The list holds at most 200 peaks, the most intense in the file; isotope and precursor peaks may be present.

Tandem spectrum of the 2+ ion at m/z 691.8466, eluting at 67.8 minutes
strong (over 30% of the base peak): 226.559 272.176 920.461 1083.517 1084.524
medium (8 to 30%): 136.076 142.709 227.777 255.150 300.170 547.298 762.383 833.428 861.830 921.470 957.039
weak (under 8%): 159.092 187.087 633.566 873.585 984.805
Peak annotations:
547.30  y4
762.38  y6
833.43  y7
920.46  y8
1083.52  y9
300.17  b2
272.18  a2
136.08  Y immonium
159.09  W immonium
921.47  y8 13C
1084.52  y9 13C
Peptide: WLYSAQSPFQR
Estimated probability: 99%
Close rivals: nothing close
Molecular formula: C65H91N17O17 | Monoisotopic mass: 1381.6779 Da | Explained intensity: 60% | Bonds covered: 5 of 10 | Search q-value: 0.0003 | Protein match: Polyamine aminopropyltransferase (speE, A0A1M7SWV7) | Protein positions: 32-42 | Measured neutral mass: 1381.679 Da | Residues the ladder does not order: W1-L2, Q6-S7, P8-R11

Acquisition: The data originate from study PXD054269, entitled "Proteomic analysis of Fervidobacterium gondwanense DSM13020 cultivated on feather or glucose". This sample is of Fervidobacterium gondwanense DSM 13020 origin. The study asks which enzymes thermophilic Fervidobacterium strains use to degrade feather keratin, comparing cells grown on chicken feather or glucose as sole carbon source. This dataset covers the non-keratinolytic strain F. gondwanense DSM 13020, used as a negative control, with both cellular proteome and exoproteome analysed by label-free shotgun proteomics. Recorded for this sample: strain: DSM 13020; genome: CP126501. The digesting enzyme was trypsin. The instrument used was Orbitrap Exploris 480.